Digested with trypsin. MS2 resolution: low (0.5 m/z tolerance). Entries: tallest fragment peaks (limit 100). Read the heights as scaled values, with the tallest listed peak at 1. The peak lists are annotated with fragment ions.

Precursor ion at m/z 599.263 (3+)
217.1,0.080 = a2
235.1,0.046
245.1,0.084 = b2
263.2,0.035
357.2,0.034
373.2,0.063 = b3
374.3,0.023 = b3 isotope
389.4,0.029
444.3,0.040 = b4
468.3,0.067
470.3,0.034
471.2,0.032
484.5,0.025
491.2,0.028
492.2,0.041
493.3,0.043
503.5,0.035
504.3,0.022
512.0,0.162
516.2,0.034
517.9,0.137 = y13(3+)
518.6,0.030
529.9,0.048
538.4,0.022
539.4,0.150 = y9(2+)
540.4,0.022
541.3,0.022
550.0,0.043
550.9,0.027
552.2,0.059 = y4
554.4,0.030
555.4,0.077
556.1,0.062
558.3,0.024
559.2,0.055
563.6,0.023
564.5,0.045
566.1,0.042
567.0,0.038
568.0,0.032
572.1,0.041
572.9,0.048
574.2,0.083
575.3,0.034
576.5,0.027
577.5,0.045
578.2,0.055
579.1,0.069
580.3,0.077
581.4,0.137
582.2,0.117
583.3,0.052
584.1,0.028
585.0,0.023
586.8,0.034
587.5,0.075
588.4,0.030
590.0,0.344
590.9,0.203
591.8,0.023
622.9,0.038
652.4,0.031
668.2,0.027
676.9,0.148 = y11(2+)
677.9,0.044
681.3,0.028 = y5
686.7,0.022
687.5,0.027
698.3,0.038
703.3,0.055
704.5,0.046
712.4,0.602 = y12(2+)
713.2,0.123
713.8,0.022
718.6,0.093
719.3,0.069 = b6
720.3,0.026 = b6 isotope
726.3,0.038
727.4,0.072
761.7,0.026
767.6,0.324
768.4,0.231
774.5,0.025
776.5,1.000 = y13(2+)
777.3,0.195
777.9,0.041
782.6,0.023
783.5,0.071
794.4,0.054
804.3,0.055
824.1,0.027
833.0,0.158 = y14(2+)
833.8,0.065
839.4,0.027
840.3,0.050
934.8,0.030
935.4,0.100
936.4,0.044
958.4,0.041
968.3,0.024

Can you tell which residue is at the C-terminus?
Arginine, R.

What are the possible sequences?
MLQAC(cam)DAHSTEYVDR
Assignment confidence: 99%

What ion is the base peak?
The identity of the m/z 776.5 peak is y13(2+): the last 13 residues (QACDAHSTEYVDR), charge 2+.

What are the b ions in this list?
b2, b3, b4 and b6.